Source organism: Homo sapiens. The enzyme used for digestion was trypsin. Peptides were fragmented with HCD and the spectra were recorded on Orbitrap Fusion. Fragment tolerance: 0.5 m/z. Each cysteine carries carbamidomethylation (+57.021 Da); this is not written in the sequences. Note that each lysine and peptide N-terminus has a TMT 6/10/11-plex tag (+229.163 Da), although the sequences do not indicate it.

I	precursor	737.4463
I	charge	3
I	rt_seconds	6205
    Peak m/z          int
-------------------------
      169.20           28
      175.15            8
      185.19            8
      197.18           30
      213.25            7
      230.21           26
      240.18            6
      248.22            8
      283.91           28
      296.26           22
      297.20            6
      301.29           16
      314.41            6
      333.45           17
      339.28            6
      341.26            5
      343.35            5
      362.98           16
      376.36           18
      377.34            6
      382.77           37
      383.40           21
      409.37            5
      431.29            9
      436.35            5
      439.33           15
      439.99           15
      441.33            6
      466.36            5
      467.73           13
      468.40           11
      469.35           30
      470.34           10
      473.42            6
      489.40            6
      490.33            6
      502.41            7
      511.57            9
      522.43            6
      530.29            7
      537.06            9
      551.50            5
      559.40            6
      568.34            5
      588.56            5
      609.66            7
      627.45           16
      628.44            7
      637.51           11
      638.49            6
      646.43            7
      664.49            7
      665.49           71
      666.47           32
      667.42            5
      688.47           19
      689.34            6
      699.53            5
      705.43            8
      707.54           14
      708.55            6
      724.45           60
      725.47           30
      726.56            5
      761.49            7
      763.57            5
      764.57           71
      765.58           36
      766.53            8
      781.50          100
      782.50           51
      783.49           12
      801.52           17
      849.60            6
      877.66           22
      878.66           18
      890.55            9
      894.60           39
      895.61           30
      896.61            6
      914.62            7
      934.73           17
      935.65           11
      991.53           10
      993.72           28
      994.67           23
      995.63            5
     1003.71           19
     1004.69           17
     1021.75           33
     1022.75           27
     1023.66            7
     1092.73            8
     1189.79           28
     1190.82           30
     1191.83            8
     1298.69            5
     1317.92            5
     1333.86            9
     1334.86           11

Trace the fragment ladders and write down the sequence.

For precursor m/z 737.4463 and charge 3+: neutral mass 2209.317 Da.

With water plus a proton (19.018) as the starting point, the y ladder from the C-terminus reads:
y1 175.15: +156.13 = R
y? 431.29: +256.14 = a mass that would fit Q + Q
y? 530.29: +99.00 = V
y? 627.45: +97.16 = P
y? 724.45: +97.00 = P
y? 781.50: +57.05 = G
y? 894.60: +113.10 = L/I
y? 1092.73: +198.13 = a gap (could be P + T, or V + V, in either order)
y? 1189.79: +97.06 = P
y? 1333.86: +144.07 = a gap (could be G + S, in either order)
End of the y ladder to MH+: 876.46 = a gap that this step does not resolve

b series, read from the N-terminus, beginning at a proton (1.007):
b1 301.29: +300.28 = A with the terminal +229.16
b3 469.35: +168.06 = a gap (could be A + P, in either order)
b5 665.49: +196.14 = a gap (could be P + V, in either order)
b6 764.57: +99.08 = V
b7 877.66: +113.09 = L/I
b8 934.73: +57.07 = G
b9 1021.75: +87.02 = S

That gives A[168.06][196.14]VLGSP[198.13]LGPPV[256.14]R; these steps do not settle the rest. Read L as L or I.

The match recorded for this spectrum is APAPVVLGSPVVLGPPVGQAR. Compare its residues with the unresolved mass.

- PA: calculated 168.090, observed 168.06
- PV: calculated 196.121, observed 196.14
- VV: calculated 198.137, observed 198.13
- GQA: calculated 256.117, observed 256.14
Its calculated mass is 2209.315 Da, and the precursor gives 2209.317.

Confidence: near certain
Interpreted peaks:
781.50	y8
665.49	b5
764.57	b6
724.45	y7
782.50	y8 13C
894.60	y9
765.58	b6 13C
1021.75	b9
666.47	b5 13C
469.35	b3
725.47	y7 13C
1189.79	y12
993.72	y10 or a9
283.91	b4++
877.66	b7
1003.71	b9-H2O
934.73	b8
333.45	b5++
362.98	y7++
627.45	y6
301.29	b1
935.65	b8 13C
637.51	a5
470.34	b3 13C
890.55	b17++
511.57	b9++
1333.86	y14
431.29	y4
175.15	y1
1092.73	y11
628.44	y6 13C
530.29	y5
849.60	a7
314.41	y6++
441.33	a3
763.57	y8-H2O